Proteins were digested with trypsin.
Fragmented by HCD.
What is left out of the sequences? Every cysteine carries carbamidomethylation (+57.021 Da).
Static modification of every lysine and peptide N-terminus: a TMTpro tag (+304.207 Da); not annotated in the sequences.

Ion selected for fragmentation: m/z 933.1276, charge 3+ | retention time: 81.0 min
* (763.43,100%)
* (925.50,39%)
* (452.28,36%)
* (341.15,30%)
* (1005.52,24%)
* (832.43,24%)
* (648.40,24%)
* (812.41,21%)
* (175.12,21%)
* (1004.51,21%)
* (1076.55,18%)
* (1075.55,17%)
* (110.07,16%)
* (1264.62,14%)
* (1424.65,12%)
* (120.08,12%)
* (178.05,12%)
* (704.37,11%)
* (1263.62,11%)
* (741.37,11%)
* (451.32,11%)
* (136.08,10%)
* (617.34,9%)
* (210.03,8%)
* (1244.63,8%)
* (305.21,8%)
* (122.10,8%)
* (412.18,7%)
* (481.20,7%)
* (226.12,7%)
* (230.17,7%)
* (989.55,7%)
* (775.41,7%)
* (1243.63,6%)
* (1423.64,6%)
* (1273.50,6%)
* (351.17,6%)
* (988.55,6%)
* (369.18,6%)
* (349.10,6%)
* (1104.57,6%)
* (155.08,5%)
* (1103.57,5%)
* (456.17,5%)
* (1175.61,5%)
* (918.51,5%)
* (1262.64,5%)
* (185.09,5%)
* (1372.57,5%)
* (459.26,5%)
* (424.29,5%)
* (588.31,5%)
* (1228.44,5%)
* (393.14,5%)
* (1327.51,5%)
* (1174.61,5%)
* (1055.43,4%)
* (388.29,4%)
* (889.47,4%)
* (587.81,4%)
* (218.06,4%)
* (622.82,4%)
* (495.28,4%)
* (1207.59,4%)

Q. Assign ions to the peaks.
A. y1 175.12, y6 617.34, y7 704.37, y8 775.41, y9 832.43, y11 1004.51, y12 1075.55, y14 1263.62, y15 1423.64, b1 452.28, b3 648.40, b4 763.43, b7 988.55, b8 1103.57, b9 1174.61, b10-H2O 1243.63, a1 424.29, internal-PG 155.08, internal-CG 218.06, internal-PGA 226.12, internal-DPGA 341.15, internal-CGM 349.10, internal-VDPG 369.18, internal-PGADA 412.18, imm. F 120.08, tag ion 305.21, b7 isotope 989.55, y11 isotope 1005.52, y12 isotope 1076.55, b8 isotope 1104.57, b9 isotope 1175.61, b10-H2O isotope 1244.63, y14 isotope 1264.62

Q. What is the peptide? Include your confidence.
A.
1) FPVDPGADASLCGMAATGASGTNAVR (confident, 99%)

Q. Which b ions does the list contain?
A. b1, b3, b4, b7, b8 and b9.

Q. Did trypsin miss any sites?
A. Missed sites: 0.

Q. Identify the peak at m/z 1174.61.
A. You are looking at b9 at m/z 1174.61, which corresponds to the first 9 residues (FPVDPGADA), charge 1+.